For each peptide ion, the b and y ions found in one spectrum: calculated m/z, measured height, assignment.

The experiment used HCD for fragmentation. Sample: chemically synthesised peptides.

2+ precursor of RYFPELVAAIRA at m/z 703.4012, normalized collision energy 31
1249.694   750 y11 / 1160.646   220 b10 / 1086.631   380 y10 / 1047.562   630 b9 / 976.525   200 b8 / 939.562   630 y9 /
905.488   320 b7 / 806.420   320 b6 / 713.467   490 y7 / 693.336   240 b5 / 658.877   1000 b11++ / 488.766   360 b8++ /
470.285   220 y9++ / 467.240   190 b3 / 453.248   370 b7++ / 403.713   180 b6++ / 320.172   130 b2

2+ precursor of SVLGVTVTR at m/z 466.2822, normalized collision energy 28
745.457   1000 y7 / 632.373   860 y6 / 575.351   160 y5 / 476.283   350 y4 / 456.282   10 b5 / 375.235   50 y3 /
373.232   150 y7++ / 357.213   60 b4 / 300.192   70 b3 / 288.179   30 y5++ / 276.167   20 y2 / 187.108   450 b2 /
175.119   20 y1

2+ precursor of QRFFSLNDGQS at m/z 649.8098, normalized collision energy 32
1065.511   780 b9 / 1008.490   831 b8 / 893.463   1000 b7 / 779.420   966 b6 / 666.336   712 b5 / 579.304   627 b4 /
533.259   220 b9++ / 504.749   237 b8++ / 432.235   254 b3 / 291.130   102 y3 / 285.167   339 b2 / 234.108   203 y2 /
106.050   119 y1

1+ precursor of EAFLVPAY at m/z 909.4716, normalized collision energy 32
560.308   50 b5 / 461.239   340 b4 / 449.239   60 y4 / 350.171   580 y3 / 348.155   1000 b3 / 253.118   70 y2 /
201.087   170 b2 / 182.081   20 y1

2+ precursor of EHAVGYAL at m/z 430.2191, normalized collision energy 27
728.336   810 b7 / 657.299   750 b6 / 494.236   190 b5 / 437.214   120 b4 / 364.672   20 b7++ / 338.146   160 b3 /
329.153   20 b6++ / 267.109   130 b2 / 203.139   310 y2 / 132.102   1000 y1

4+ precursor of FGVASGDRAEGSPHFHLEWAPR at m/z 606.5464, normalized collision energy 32
1192.601   39 y9 / 1060.506   26 y19++ / 1055.542   118 y8 / 1024.988   13 y18++ / 908.474   276 y7 / 817.397   66 y14++ /
781.879   39 y13++ / 771.415   263 y6 / 759.370   684 y21+++ / 740.363   368 y20+++ / 717.357   39 y12++ / 707.340   1000 y19+++ /
684.818   53 b14++ / 683.661   487 y18+++ / 658.331   171 y5 / 654.650   92 y17+++ / 645.331   66 y10++ / 635.643   26 y16+++ /
597.301   132 y15+++ / 596.804   39 y9++ / 529.288   145 y4 / 528.275   79 y8++ / 454.741   118 y7++ / 375.203   13 b4 /
343.209   26 y3 / 304.166   118 b3 / 272.172   39 y2 / 205.097   316 b2 / 175.119   53 y1

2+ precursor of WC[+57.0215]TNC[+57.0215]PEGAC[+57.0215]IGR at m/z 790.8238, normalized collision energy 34
1394.561   100 y12 / 1234.530   430 y11 / 1133.483   220 y10 / 1019.440   300 y9 / 859.409   1000 y8 / 762.356   100 y7 /
633.314   390 y6 / 576.292   60 y5 / 562.208   20 b4 / 510.223   10 y9++ / 505.255   120 y4 / 448.165   40 b3 /
430.208   30 y8++ / 347.117   180 b2 / 345.224   60 y3 / 232.140   130 y2 / 175.119   150 y1

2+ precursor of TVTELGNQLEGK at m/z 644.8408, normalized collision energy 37
1088.558   410 y10 / 987.511   180 y9 / 858.468   650 y8 / 745.384   880 y7 / 688.362   180 y6 / 574.320   140 y5 /
446.261   360 y4 / 431.214   90 b4 / 429.738   30 y8++ / 333.177   340 y3 / 302.171   210 b3 / 204.134   530 y2 /
201.123   1000 b2 / 147.113   150 y1

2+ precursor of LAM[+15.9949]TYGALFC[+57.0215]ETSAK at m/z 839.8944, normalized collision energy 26
1347.625   310 y12 / 1246.577   310 y11 / 1083.514   1000 y10 / 1026.492   190 y9 / 984.486   30 b9 / 955.455   320 y8 /
842.371   380 y7 / 837.417   50 b8 / 783.352   40 y14++ / 747.834   180 y13++ / 724.333   80 b7 / 695.303   200 y6 /
653.296   80 b6 / 596.275   90 b5 / 535.272   60 y5 / 433.212   100 b4 / 406.230   80 y4 / 332.164   160 b3 /
305.182   70 y3 / 218.150   40 y2 / 185.128   70 b2 / 147.113   50 y1

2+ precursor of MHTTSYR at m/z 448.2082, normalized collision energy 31
764.369   190 y6 / 627.310   1000 y5 / 526.262   260 y4 / 425.214   30 y3 / 382.688   470 y6++ / 370.154   50 b3 /
269.107   780 b2 / 175.119   90 y1

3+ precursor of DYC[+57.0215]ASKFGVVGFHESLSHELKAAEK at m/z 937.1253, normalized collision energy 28
1468.668   50 b13 / 1332.132   90 b24++ / 1331.609   110 b12 / 1267.610   70 b23++ / 1266.139   180 y23++ / 1212.658   260 y11 /
1196.573   250 b21++ / 1186.124   450 y22++ / 1150.605   600 y21++ / 1132.526   210 b20++ / 1127.519   90 b10 / 1107.089   390 y20++ /
1075.984   140 b19++ / 1043.042   1000 y19++ / 1028.451   110 b9 / 1012.542   350 y9 / 1011.462   110 b18++ / 969.508   840 y18++ /
942.933   120 b17++ / 940.997   60 y17++ / 929.382   100 b8 / 925.510   370 y8 / 891.463   320 y16++ / 872.361   260 b7 /
842.875   310 b15++ / 841.928   340 y15++ / 813.418   120 y14++ / 799.359   540 b14++ / 788.451   160 y7 / 739.884   380 y13++ /
734.838   370 b13++ / 671.354   80 y12++ / 659.409   220 y6 / 606.833   80 y11++ / 597.197   190 b5 / 546.325   170 y5 /
510.165   210 b4 / 439.128   590 b3 / 418.230   530 y4 / 347.193   370 y3 / 279.098   260 b2 / 276.155   160 y2 /
147.113   200 y1